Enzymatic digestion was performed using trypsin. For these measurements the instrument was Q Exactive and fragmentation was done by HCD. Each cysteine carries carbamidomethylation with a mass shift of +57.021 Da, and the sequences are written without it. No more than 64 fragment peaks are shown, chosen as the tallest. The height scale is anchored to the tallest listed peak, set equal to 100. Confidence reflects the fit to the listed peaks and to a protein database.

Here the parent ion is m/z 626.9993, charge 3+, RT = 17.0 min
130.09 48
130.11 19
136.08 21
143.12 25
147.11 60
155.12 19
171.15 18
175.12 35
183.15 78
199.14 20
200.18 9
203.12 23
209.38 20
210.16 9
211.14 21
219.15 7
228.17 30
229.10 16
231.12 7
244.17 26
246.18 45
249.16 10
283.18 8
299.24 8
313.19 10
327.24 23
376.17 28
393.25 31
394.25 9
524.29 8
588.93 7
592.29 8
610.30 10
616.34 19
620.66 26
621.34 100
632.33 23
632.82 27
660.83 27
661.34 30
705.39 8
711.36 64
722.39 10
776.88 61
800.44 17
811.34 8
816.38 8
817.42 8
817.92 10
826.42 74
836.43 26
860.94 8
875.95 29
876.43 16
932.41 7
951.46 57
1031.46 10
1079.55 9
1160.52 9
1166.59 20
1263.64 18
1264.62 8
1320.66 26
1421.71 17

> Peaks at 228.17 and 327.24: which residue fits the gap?
For a gap of 99.07, the match is valine (V), with residue mass 99.07.

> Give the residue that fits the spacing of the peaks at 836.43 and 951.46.
Between the peaks lies a gap of 115.03, matching aspartate (D), for which the residue mass is 115.03.

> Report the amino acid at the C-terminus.
Lysine [K].

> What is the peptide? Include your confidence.
  KVVMTGPSKDNTPMFVK [0.99]

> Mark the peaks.
147.11 y1, 246.18 y2, 393.25 y3, 524.29 y4, 621.34 y5, 722.39 y6, 836.43 y7, 951.46 y8, 1079.55 y9, 1166.59 y10, 1263.64 y11, 632.33 y11++, 1320.66 y12, 660.83 y12++, 1421.71 y13, 711.36 y13++, 776.88 y14++, 826.42 y15++, 875.95 y16++, 228.17 b2, 327.24 b3, 616.34 b6, 800.44 b8, 817.42 b15++, 130.09 y1-NH3, 210.16 b2-H2O, 211.14 b2-NH3, 155.12 b3-H2O++, 200.18 a2, 299.24 a3, 171.15 internal VV-CO, 199.14 internal VV, 203.12 internal VM-CO, 229.10 internal PM, 231.12 internal VM, 313.19 internal PSK, 376.17 internal PMF, 632.82 y11++ iso1, 661.34 y12++ iso1, 817.92 b15++ iso1